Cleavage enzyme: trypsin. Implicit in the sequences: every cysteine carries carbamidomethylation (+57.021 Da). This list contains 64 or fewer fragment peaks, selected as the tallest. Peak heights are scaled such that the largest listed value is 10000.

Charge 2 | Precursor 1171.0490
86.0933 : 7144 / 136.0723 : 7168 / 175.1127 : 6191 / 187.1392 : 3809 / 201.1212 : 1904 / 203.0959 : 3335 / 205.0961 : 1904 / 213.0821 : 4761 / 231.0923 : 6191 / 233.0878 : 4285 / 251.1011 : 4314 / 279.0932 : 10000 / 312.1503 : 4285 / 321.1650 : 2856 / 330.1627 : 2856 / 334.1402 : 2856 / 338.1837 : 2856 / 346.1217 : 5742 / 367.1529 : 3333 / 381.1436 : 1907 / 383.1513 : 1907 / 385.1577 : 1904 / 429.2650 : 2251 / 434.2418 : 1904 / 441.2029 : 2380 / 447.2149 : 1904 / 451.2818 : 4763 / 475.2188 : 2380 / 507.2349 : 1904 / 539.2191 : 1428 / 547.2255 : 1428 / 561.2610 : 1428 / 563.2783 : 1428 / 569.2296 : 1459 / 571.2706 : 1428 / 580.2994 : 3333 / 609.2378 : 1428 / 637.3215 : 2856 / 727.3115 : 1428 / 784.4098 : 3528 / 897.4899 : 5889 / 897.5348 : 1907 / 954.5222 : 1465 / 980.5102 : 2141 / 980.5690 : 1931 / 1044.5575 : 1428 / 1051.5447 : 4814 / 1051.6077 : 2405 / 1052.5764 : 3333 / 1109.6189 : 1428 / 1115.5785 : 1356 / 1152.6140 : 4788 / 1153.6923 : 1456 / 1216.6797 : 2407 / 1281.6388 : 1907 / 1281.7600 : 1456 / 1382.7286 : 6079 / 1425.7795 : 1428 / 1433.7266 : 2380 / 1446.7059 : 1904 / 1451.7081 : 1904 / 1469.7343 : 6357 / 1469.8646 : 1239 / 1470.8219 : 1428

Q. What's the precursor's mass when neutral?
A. Computed: 2340.083 Da. Method: (m/z − 1.00728) × 2.

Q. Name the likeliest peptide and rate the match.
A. YDLTEDASTETAM[+15.9949]LFGELYR (0.99)

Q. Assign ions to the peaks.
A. a1+ 136.0723, y1+ 175.1127, a2+ 251.1011, b2+ 279.0932, y2-NH3+ 321.1650, int DLT 330.1627, int FGE 334.1402, y2+ 338.1837, int TED 346.1217, y3-NH3+ 434.2418, y3+ 451.2818, b4-H2O+ 475.2188, y4-NH3+ 563.2783, y4+ 580.2994, y5+ 637.3215, y6+ 784.4098, y7+ 897.4899, y8+ 1044.5575, y9+ 1115.5785, y10-CH4SO+ 1152.6140, y12+ 1446.7059, y13-CH4SO+ 1469.7343

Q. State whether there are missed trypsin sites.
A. No, none.